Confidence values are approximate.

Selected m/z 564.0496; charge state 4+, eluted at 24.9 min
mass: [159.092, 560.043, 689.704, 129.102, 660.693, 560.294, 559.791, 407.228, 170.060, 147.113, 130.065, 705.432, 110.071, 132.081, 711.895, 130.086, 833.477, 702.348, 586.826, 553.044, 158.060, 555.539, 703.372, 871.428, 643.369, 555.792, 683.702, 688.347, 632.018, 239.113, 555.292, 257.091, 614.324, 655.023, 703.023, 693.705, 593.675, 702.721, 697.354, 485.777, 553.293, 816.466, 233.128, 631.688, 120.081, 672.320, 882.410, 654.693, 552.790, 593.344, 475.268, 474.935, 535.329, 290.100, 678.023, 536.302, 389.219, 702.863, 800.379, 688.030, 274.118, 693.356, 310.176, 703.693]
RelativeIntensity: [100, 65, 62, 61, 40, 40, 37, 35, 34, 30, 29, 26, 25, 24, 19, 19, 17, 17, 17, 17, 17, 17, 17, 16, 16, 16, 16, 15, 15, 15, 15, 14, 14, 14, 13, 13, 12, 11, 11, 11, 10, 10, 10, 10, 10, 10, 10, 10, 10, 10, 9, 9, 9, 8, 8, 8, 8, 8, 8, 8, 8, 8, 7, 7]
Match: WSSDLNKHLTTHQGIKPYK
Reliability: 0.99
Other contenders: none in contention
Elemental formula: C102H157N29O29; Calculated mass: 2252.1702 Da; Matched intensity: 66%; Backbone bonds with an ion: 15 of 18; Precursor neutral mass: 2252.169 Da; Residues the ladder does not order: L5-K7, G14-I15
Fragment ions: 159.092 immonium W | 560.043 precursor-NH3++++ isotope | 689.704 y18+++ | 129.102 y1-H2O | 660.693 y17+++ | 560.294 precursor-NH3++++ 2nd isotope | 559.791 precursor-NH3++++ | 407.228 y3 | 147.113 y1 | 705.432 y6 | 110.071 immonium H | 711.895 y12++ | 130.086 y1-NH3 | 833.477 y7 | 702.348 b12-NH3++ | 586.826 y10++ | 703.372 y12-NH3++ | 643.369 y11++ | 632.018 y16+++ isotope | 239.113 int. TH | 703.023 b18+++ | 593.675 y15+++ isotope | 485.777 y8++ | 816.466 y7-NH3 | 631.688 y16+++ | 593.344 y15+++ | 475.268 y12+++ isotope | 474.935 y12+++ | 535.329 y4 | 290.100 int. SSD | 536.302 y9++ | 389.219 y3-H2O | 274.118 b2 | 310.176 y2

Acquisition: Recorded for this sample: run type: standard. The method of fragmentation was HCD. These are synthetic peptides, not a digest.